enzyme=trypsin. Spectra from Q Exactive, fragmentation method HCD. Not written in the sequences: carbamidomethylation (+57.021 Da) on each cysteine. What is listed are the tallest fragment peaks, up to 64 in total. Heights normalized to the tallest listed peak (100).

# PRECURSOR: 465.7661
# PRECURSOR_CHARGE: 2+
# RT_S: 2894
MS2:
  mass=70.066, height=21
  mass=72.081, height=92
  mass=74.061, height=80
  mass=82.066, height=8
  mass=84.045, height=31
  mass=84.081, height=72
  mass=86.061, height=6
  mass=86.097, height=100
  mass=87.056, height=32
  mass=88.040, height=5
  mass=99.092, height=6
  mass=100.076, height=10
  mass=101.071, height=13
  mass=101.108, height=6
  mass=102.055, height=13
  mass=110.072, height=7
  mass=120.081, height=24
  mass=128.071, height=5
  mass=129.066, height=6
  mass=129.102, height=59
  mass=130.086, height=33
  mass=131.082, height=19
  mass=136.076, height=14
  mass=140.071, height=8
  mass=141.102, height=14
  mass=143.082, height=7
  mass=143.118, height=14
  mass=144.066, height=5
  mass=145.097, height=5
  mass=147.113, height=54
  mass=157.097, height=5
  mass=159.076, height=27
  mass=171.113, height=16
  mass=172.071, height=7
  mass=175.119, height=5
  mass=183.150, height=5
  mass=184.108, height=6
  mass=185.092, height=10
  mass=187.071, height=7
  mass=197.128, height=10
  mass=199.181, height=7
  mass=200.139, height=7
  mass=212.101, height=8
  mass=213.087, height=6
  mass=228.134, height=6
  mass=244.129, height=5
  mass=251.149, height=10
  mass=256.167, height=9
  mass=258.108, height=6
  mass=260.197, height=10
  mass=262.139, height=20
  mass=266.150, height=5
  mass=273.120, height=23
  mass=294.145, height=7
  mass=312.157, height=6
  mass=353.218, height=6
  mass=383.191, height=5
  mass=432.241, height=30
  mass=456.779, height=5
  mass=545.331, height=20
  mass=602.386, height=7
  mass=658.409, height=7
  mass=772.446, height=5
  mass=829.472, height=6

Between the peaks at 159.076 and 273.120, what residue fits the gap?
Gap: 114.044 | Match: asparagine (N) | Residue mass: 114.043

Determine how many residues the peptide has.
Peptide length = 9 residues.

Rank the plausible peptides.
1. TGNLIGIDK (confidence 0.99)

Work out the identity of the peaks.
147.113 y1 | 262.139 y2 | 432.241 y4 | 545.331 y5 | 658.409 y6 | 772.446 y7 | 829.472 y8 | 159.076 b2 | 273.120 b3 | 129.102 y1-H2O | 130.086 y1-NH3 | 244.129 y2-H2O | 74.061 a1 | 131.082 a2 | 84.081 Imm-K-NH3 | 86.097 Imm-L/I | 87.056 Imm-N | 88.040 Imm-D | 101.108 Imm-K

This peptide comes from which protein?
NADH dehydrogenase [ubiquinone] 1 alpha subcomplex subunit 12 (NDUFA12, A0A674GNV0), residues 75 to 83; it is shared, with other genes numbering 5.

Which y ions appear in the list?
y1, y2, y4, y5, y6, y7 and y8.

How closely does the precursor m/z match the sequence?
By calculation the m/z is 465.7664, which means an error of -0.6 ppm.